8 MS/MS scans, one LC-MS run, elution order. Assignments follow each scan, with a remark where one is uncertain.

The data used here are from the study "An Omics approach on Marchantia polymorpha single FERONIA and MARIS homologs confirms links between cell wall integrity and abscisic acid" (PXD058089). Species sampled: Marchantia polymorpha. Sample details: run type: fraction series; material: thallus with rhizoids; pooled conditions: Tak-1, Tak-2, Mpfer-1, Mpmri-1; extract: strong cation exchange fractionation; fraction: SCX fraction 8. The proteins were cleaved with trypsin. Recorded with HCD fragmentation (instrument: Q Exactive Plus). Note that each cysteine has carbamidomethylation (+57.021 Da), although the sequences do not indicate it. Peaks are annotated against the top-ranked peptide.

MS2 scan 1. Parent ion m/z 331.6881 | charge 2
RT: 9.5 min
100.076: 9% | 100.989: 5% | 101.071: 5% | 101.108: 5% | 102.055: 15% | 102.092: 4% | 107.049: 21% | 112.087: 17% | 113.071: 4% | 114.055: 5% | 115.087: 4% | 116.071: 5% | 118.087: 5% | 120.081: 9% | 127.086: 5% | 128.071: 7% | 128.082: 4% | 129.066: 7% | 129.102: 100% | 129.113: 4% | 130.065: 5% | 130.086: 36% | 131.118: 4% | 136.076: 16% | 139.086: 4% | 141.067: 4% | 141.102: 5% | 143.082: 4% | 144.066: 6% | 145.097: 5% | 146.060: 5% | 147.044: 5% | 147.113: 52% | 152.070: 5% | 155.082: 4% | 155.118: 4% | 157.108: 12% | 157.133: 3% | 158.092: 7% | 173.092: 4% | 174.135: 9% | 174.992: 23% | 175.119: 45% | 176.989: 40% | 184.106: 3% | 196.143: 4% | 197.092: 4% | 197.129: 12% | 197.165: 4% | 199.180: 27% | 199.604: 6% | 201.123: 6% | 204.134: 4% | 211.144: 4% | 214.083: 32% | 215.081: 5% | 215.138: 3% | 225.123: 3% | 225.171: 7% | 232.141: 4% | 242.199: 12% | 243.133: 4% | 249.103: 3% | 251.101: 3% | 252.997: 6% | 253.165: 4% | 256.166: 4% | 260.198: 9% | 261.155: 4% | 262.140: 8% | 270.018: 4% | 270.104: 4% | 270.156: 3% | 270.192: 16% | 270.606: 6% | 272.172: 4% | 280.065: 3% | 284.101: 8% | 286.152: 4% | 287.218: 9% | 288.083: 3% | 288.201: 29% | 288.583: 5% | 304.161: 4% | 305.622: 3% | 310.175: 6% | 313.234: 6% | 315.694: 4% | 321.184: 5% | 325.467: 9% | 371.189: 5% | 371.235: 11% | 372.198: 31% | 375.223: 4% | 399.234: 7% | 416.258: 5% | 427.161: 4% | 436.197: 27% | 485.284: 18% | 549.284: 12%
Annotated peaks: -
What it could be: no confident match

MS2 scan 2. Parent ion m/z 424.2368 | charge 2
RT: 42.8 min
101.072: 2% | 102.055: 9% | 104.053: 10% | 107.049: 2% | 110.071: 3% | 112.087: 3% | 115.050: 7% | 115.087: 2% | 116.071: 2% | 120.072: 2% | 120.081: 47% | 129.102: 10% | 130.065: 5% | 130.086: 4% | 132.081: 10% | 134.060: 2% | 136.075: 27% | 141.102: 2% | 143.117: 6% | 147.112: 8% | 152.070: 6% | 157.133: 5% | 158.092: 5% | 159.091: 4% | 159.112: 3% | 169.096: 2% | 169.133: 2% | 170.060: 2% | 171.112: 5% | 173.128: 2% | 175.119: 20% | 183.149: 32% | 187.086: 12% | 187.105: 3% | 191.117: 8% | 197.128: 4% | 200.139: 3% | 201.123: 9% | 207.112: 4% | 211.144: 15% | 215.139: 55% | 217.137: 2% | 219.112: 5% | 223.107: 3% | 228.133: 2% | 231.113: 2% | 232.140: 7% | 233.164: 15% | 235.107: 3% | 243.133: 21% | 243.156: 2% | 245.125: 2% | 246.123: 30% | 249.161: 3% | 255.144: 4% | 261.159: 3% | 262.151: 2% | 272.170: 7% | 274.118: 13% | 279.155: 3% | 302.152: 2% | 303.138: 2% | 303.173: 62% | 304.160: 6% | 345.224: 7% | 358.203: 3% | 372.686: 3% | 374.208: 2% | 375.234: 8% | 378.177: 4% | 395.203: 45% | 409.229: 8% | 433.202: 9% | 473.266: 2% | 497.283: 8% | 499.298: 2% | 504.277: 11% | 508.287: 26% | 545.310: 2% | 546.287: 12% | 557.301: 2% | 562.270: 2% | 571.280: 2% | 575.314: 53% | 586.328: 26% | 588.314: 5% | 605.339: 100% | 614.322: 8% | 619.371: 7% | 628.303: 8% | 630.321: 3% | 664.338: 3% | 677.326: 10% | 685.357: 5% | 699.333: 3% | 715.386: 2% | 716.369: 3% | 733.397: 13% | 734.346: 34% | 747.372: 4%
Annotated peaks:
175.119 y(1)+
232.140 y(2)+
395.203 y(3)+
508.287 y(4)+
605.339 y(5)+
303.173 y(5)++
243.133 b(2)+
158.092 y(1)-NH3+
378.177 y(3)-NH3+
588.314 y(5)-NH3+
716.369 y(6)-H2O+
215.139 a(2)+
374.208 internal PLY
102.055 imm E
112.087 imm R-NH3
136.075 imm Y
What it could be:
* LEPLYGR, strong, 85%
* anything else, very weak, 15%
Mods: none
Another precursor seems to contribute: LGMLEER [z=2] - b(2)+ 171.112, b(3)+ 302.152, y(2)+ 304.160, y(3)+ 433.202, y(4)+ 546.287, y(5)+ 677.326, y(6)+ 734.346

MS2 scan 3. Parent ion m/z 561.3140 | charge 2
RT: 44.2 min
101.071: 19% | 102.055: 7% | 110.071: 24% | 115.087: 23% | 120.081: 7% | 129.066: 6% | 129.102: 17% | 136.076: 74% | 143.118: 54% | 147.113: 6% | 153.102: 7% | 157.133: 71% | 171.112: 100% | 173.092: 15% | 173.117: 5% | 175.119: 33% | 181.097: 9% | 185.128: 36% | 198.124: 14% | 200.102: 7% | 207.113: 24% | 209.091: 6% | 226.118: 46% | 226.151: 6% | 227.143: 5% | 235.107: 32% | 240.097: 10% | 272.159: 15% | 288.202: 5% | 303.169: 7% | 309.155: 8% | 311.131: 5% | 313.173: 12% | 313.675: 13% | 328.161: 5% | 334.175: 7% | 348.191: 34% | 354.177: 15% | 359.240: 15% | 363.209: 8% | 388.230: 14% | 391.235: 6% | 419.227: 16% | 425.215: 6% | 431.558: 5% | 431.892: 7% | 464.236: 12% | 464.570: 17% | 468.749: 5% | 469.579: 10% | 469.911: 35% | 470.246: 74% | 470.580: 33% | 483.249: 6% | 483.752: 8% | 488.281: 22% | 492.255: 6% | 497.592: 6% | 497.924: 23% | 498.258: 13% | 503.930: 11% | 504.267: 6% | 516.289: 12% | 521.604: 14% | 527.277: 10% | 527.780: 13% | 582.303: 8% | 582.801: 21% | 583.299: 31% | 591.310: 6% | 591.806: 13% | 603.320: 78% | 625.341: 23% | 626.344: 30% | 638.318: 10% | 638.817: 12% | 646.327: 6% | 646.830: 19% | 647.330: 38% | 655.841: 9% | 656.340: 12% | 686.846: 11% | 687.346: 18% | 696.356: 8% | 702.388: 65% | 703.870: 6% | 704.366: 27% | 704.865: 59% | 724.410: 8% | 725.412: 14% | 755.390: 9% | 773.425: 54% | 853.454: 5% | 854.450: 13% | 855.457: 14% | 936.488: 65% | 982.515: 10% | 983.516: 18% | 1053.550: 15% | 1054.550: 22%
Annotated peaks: -
What it could be: unknown

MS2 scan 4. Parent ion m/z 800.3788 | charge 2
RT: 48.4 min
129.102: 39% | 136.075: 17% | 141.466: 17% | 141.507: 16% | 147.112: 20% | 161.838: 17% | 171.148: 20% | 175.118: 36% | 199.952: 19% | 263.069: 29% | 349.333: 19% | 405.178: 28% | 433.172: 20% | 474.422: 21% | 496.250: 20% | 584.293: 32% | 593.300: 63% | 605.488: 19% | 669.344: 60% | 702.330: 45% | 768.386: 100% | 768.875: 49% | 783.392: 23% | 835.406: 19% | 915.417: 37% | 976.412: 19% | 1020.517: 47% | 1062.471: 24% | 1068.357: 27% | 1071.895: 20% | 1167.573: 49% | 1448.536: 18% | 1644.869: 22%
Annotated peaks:
175.118 y(1)+
496.250 y(4)+
593.300 y(5)+
1020.517 y(9)+
1167.573 y(10)+
584.293 y(10)++
669.344 y(12)++
263.069 b(2)+
433.172 b(4)+
405.178 a(4)+
136.075 imm Y
What it could be:
* M[Oxidation]DGIFGQNKPYTGR, moderate, 70%
* anything else, very weak, 30%

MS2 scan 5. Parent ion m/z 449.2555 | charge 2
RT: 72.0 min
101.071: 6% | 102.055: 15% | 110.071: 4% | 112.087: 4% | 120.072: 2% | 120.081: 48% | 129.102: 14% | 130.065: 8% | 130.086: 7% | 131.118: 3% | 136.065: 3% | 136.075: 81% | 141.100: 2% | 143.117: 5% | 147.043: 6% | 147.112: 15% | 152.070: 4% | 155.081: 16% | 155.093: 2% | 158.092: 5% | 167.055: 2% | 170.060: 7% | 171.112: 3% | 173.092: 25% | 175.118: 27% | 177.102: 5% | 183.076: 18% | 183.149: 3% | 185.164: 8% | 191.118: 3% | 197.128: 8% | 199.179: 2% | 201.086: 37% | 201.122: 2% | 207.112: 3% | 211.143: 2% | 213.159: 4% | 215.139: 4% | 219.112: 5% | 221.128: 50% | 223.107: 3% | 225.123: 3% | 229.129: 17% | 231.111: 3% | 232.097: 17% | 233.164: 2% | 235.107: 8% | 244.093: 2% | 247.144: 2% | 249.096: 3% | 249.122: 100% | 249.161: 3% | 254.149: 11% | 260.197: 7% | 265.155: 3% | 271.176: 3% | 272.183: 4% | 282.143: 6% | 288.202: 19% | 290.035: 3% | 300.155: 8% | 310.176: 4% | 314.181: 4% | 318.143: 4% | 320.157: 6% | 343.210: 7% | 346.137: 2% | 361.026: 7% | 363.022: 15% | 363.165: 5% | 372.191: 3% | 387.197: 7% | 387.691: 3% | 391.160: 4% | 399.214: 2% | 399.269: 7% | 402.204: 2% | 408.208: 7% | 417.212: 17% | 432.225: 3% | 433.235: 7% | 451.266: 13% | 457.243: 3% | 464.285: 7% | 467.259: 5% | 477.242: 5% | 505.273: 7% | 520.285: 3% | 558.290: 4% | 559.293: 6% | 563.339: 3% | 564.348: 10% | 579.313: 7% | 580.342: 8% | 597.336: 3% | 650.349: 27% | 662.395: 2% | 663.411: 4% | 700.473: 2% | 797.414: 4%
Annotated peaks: -
What it could be: none found

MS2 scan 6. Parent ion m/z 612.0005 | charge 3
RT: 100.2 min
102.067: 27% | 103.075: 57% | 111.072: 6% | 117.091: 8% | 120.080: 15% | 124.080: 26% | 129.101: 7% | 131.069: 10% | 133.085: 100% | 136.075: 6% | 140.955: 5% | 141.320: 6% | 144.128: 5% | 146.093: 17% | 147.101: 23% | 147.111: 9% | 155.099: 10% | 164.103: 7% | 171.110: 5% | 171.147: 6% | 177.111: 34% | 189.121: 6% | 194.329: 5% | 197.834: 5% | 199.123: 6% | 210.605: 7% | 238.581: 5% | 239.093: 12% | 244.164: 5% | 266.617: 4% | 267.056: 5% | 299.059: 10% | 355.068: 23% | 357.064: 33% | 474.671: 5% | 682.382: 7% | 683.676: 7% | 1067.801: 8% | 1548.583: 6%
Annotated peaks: -
What it could be: not identified

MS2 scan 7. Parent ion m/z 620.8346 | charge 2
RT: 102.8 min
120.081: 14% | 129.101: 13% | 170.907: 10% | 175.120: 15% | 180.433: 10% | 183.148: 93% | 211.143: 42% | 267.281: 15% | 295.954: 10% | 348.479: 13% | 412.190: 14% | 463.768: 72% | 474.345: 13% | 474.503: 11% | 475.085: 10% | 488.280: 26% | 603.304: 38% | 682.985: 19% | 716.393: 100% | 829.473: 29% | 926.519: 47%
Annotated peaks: -
What it could be: unidentified

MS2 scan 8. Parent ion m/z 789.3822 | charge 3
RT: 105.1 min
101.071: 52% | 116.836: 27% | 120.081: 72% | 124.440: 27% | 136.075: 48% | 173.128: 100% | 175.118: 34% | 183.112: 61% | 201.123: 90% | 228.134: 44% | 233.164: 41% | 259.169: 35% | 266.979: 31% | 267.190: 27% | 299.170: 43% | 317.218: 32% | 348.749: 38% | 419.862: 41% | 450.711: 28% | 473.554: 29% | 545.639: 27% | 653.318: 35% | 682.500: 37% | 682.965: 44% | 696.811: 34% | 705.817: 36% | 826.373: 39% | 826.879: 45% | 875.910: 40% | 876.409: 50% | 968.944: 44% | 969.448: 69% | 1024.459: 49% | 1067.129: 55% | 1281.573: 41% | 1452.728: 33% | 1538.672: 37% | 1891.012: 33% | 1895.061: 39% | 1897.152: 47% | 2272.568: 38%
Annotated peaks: -
What it could be: unidentified